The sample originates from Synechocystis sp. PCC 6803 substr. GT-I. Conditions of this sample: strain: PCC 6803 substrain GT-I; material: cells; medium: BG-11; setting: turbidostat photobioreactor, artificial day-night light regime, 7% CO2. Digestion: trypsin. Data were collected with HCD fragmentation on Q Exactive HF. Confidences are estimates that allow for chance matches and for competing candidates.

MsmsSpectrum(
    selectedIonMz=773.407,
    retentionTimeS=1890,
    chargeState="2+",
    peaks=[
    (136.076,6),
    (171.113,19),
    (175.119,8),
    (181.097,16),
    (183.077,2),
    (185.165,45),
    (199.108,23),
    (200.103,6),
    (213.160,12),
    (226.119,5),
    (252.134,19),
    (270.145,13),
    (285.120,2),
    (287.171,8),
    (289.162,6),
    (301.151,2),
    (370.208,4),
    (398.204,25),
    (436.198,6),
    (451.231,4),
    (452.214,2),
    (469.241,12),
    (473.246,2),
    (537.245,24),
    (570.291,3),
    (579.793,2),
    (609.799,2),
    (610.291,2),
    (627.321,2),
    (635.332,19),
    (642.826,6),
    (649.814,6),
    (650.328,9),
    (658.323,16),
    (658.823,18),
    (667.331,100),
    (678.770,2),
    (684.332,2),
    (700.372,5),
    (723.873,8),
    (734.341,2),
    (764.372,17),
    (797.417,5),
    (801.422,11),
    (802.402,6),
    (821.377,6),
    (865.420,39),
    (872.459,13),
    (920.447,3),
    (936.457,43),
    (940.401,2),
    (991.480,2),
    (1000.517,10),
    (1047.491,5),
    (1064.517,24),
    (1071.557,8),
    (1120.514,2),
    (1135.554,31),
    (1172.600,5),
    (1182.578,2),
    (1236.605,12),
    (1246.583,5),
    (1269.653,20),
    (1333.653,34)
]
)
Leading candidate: VIPTAQATNLTM[+15.9949]NR
Confidence in the match: 0.99
Close rivals: n/a
Molecular formula: C64H112N20O22S
Backbone bonds with an ion: 13 of 13
Species: Synechocystis sp.
Neutral mass: 1544.799 Da
Residues the ladder does not order: none
Peak assignments:
PT-CO internal	171.11
y1	175.12
PT-H2O internal	181.10
a2	185.17
PT internal	199.11
AQ internal	200.10
b2	213.16
PTA-H2O internal	252.13
PTA internal	270.15
y2	289.16
TAQ internal	301.15
PTAQ internal	398.20
y3	436.20
PTAQA internal	469.24
y4-CH4SO	473.25
y4	537.25
PTAQAT internal	570.29
y11-H2O++	609.80
y11-NH3++	610.29
y12-CH4SO++	635.33
y5	650.33
y12-H2O++	658.32
y12-NH3++	658.82
y12++	667.33
y6-CH4SO	700.37
y13++	723.87
y6	764.37
y7-CH4SO	801.42
y7	865.42
y8-CH4SO	872.46
y8	936.46
y9-CH4SO	1000.52
y9-NH3	1047.49
y9	1064.52
y10-CH4SO	1071.56
y10	1135.55
y11-CH4SO	1172.60
y11	1236.61
y12-CH4SO	1269.65
y12	1333.65